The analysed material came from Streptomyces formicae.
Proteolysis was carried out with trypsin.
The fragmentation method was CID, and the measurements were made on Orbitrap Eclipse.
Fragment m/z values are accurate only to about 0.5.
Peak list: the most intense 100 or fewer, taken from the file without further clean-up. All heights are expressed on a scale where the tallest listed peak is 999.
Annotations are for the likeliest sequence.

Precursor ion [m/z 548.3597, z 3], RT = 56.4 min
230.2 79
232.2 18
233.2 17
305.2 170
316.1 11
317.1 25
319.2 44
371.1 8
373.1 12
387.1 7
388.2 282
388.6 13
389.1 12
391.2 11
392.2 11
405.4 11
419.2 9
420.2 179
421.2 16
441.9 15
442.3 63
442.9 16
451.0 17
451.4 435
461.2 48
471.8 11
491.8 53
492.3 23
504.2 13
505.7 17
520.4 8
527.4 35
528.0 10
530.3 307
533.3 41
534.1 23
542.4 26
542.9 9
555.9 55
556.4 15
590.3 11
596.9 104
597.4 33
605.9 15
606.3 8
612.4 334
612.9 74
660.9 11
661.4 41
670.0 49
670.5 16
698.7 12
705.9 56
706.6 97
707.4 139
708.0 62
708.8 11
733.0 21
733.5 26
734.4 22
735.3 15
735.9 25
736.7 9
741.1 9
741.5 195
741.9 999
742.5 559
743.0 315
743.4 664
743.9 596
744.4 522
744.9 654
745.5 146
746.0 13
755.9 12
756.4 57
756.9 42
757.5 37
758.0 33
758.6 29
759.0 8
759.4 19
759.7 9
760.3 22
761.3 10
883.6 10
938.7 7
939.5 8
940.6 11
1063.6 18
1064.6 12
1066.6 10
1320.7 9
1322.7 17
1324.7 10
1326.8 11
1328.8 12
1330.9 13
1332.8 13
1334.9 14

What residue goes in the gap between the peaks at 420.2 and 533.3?
The gap is 113.1, which matches leucine or isoleucine (L/I), residue mass 113.1.

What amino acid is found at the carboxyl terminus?
K = lysine.

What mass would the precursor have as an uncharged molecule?
(m/z − 1.00728) × 3 = 1642.057 Da.

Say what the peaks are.
451.4 y1
442.3 y2^2+
491.8 y3^2+
527.4 y4^2+
555.9 y5^2+
612.4 y6^2+
420.2 b1
533.3 b2
661.4 b4
760.3 b5
596.9 b6^2+
742.5 b5-H2O
542.4 parent-H2O^3+
421.2 b1 iso1
761.3 b5 iso1

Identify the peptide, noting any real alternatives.
(tmtpro)-DLGAVK(tmtpro)K(tmtpro) (confidence 99%)

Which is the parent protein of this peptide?
Iron(III) dicitrate transport system, periplasmic iron-binding protein FecB (KY5_3421, A0A291Q9R6), residues 292 to 298.

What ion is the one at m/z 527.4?
Assignment for m/z 527.4: y4^2+, i.e. the last 4 residues (AVKK), charge 2+.

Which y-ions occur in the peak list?
y1, y2, y3, y4, y5 and y6.